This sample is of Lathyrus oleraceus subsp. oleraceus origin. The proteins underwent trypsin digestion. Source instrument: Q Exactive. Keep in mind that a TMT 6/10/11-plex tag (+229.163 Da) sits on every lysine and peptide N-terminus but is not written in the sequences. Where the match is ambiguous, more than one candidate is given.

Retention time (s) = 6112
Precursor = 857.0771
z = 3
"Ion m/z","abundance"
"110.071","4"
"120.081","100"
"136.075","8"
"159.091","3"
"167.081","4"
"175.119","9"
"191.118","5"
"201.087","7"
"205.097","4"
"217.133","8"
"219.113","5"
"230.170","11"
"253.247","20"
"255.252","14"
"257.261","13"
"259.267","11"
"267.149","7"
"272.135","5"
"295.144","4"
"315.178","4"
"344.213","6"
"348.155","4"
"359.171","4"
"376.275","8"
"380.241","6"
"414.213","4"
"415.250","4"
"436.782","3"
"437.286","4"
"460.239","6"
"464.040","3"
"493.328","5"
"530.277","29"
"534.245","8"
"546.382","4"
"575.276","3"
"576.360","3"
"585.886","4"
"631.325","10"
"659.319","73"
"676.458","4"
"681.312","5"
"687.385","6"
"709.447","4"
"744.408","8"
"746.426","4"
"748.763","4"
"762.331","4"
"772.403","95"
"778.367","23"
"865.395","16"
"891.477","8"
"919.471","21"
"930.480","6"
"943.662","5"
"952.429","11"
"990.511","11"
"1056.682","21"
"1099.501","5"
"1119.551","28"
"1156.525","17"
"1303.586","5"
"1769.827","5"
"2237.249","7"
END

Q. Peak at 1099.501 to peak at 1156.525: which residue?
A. Delta = 57.024; match: glycine (G) (residue mass 57.021).

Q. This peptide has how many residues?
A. Its length is 22 residues.

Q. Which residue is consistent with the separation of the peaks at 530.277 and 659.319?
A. A residue mass of 129.043, that of glutamate (E), matches the observed gap of 129.042.

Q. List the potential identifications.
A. NADEIFAEFFGFSSPFGGMGGR (0.99)

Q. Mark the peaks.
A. y1 = 175.119 | y6 = 534.245 | y7 = 681.312 | y8 = 778.367 | y9 = 865.395 | y10 = 952.429 | y11 = 1099.501 | y12 = 1156.525 | y13 = 1303.586 | b1 = 344.213 | b2 = 415.250 | b3 = 530.277 | b4 = 659.319 | b5 = 772.403 | b6 = 919.471 | b7 = 990.511 | b8 = 1119.551 | y3-NH3 = 272.135 | a4 = 631.325 | a5 = 744.408 | a6 = 891.477 | int(FA-CO) = 191.118 | int(AE) = 201.087 | int(FG) = 205.097 | int(FA) = 219.113 | int(FF-CO) = 267.149 | int(FF) = 295.144 | int(FAE) = 348.155 | int(PFGG) = 359.171 | imm(F) = 120.081 | cleaved tag = 230.170